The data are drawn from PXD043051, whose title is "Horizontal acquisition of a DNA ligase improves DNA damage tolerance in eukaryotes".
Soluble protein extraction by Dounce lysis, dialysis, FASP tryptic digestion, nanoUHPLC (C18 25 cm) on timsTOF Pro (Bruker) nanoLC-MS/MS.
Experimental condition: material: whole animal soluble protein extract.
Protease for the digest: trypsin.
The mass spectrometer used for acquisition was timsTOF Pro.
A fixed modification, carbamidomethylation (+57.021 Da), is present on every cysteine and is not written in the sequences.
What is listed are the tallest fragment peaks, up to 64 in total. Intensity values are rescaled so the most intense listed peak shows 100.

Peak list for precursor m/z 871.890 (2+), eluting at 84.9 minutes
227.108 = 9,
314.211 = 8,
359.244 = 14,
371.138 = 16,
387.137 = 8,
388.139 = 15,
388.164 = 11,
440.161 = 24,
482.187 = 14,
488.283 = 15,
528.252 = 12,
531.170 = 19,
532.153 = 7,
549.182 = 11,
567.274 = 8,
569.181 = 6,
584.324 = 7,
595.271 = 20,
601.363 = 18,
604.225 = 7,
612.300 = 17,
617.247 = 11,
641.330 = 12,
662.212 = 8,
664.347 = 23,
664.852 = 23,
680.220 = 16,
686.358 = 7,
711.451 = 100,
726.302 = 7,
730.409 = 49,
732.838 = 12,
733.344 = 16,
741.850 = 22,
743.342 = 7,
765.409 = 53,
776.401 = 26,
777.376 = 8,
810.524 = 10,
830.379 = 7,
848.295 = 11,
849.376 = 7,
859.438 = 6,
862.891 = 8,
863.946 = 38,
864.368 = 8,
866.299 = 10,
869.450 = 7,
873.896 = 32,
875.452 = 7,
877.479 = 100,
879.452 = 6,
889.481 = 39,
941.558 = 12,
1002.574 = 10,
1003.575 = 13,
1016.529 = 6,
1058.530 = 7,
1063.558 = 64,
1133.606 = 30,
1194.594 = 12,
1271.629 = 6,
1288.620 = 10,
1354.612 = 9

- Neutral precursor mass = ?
  1741.765 Da, found by subtracting 1.00728 from the m/z and multiplying the difference by 2.

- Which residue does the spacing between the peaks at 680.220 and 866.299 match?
  A difference of 186.079 is observed; it matches tryptophan (W), residue mass 186.079.

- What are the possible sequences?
  EMQCMWFELEIAR
Confidence: 0.99

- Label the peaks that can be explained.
  y3 at 359.244, b3-H2O at 371.138, y4 at 488.283, b4-H2O at 531.170, b4-NH3 at 532.153, b4 at 549.182, y5 at 601.363, b5-H2O at 662.212, b5 at 680.220, y6 at 730.409, y11-H2O²⁺ at 732.838, y11-NH3²⁺ at 733.344, y11²⁺ at 741.850, b6-H2O at 848.295, prec-H2O²⁺ at 862.891, b6 at 866.299, y7 at 877.479, y8 at 1063.558, y9 at 1194.594, y10 at 1354.612

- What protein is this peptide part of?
  Uncharacterized protein (EDS130_LOCUS7582, A0A813WWC6, Adineta ricciae), residues 498 to 510 (shared; other genes: 2).